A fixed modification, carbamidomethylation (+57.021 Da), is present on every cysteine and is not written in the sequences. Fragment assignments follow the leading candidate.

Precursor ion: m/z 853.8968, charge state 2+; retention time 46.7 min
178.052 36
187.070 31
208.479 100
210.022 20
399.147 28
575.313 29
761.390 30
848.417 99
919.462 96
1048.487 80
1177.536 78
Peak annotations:
y(5)	575.313
y(6) +W	761.390
y(7) +S	848.417
y(8) +A	919.462
y(9) +E	1048.487
y(10) +E	1177.536
b(4)-H2O	399.147
int GE	187.070
Best match: ETGELEEASWTDALR
Match confidence: 90%
Molecular formula: C72H111N19O29
Calculated monoisotopic mass: 1705.7795 Da
Precursor mass error: -0.3 ppm
Explained intensity: 75%
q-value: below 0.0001
Protein match: NADH-quinone oxidoreductase (RAM_02695, A0A9R0NR27)
Protein positions: 320-334
Taxon: Amycolatopsis mediterranei
Observed mass: 1705.779 Da

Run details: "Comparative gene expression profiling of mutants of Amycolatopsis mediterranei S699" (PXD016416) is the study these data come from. The origin of the sample is Amycolatopsis mediterranei S699. Conditions of this sample: material: cells. Protease: trypsin. Source instrument: Q Exactive.